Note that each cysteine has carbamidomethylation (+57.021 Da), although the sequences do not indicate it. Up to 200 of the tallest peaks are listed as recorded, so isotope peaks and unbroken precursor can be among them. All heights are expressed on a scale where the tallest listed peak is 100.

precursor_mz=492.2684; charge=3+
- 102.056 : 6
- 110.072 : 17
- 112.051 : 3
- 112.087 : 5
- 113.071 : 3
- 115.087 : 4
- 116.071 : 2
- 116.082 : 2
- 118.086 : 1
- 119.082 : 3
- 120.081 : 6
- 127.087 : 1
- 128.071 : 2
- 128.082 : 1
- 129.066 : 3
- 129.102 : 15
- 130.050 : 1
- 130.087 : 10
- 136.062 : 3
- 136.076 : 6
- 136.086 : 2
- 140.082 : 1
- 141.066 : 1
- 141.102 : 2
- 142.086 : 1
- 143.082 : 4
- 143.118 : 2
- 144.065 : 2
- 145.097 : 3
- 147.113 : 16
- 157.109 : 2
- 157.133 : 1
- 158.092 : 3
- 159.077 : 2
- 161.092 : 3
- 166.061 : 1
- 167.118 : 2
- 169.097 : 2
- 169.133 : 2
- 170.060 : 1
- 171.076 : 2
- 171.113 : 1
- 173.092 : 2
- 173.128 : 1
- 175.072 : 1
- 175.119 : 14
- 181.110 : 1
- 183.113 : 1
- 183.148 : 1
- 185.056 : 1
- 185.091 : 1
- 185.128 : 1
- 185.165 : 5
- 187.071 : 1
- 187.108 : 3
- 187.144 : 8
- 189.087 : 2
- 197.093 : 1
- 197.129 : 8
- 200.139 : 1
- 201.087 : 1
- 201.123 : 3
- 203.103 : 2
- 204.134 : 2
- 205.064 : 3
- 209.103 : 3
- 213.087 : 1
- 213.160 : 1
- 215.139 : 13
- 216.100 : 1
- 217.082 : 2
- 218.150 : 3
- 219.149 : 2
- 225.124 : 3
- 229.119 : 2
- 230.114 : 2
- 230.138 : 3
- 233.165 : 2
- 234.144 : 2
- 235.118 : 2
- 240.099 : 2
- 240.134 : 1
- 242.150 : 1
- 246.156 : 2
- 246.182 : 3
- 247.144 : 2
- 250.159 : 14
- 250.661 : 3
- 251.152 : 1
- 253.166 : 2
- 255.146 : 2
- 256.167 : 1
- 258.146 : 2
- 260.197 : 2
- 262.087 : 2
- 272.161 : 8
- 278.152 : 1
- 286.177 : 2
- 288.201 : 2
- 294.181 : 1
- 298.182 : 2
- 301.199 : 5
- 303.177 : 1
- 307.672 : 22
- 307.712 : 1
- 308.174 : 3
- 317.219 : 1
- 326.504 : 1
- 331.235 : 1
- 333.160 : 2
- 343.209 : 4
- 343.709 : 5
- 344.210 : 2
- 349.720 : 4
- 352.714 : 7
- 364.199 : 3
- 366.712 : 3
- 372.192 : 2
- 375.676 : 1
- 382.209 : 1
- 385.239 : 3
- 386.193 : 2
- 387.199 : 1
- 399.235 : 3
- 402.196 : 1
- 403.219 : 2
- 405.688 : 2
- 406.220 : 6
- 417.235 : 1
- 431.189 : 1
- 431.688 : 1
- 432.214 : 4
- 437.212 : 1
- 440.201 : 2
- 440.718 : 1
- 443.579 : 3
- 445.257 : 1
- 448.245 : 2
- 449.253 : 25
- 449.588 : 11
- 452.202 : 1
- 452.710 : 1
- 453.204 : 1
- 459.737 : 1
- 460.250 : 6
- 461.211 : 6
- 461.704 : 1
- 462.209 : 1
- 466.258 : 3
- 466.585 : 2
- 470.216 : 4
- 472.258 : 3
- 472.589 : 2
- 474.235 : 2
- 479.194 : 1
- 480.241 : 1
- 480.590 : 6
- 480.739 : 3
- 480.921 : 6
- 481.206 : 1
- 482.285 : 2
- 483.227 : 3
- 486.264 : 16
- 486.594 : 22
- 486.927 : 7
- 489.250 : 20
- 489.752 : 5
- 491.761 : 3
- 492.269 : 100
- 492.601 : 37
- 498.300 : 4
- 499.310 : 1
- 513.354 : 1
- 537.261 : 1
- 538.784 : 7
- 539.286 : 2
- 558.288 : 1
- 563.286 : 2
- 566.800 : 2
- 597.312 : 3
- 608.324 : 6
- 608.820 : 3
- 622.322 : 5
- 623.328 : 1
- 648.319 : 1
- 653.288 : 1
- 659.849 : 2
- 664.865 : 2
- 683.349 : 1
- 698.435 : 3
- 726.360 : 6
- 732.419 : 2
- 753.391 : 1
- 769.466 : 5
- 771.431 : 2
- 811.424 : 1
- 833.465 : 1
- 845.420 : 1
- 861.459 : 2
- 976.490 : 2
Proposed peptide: EIRVPHEDRAPR
Conf.: 99%
Calculated monoisotopic mass: 1473.7801 Da
Share of listed intensity explained: 54%
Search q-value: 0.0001
Protein match: Plectin/eS10 N-terminal domain-containing protein (rps-10, O01869)
Protein positions: 98-109
Peaks accounted for:
175.119: y1+
343.209: y3+
499.310: y4+
250.159: y4++
307.672: y5++
372.192: y6++
440.718: y7++
489.250: y8++
538.784: y9++
449.253: y11+++
399.235: b3+
498.300: b4+
298.182: b5++
732.419: b6+
366.712: b6++
861.459: b7+
976.490: b8+
566.800: b9++
157.109: y1-H2O+
158.092: y1-NH3+
255.146: y2-NH3+
482.285: y4-NH3+
597.312: y5-NH3+
726.360: y6-NH3+
432.214: y7-NH3++
480.739: y8-NH3++
608.324: y10-NH3++
664.865: y11-NH3++
225.124: b2-H2O+
382.209: b3-NH3+
558.288: b9-NH3++
102.056: a1+
215.139: a2+
833.465: a7+
486.264: prec-H2O+++
486.594: prec-NH3+++
492.269: prec+++
141.102: int. AP-CO
169.097: int. AP
169.133: int. VP-CO
197.129: int. VP
235.118: int. PH
110.072: immonium H
112.087: immonium R-NH3
250.661: y4++ iso1
308.174: y5++ iso1
449.588: y11+++ iso1
486.927: prec-NH3+++ iso1
489.752: y8++ iso1
492.601: prec+++ iso1
539.286: y9++ iso1
608.820: y10-NH3++ iso1

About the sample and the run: Species listed for the study: Caenorhabditis elegans and Homo sapiens. Enzyme: trypsin. Tandem mass spectra were obtained on Q Exactive HF by means of HCD fragmentation.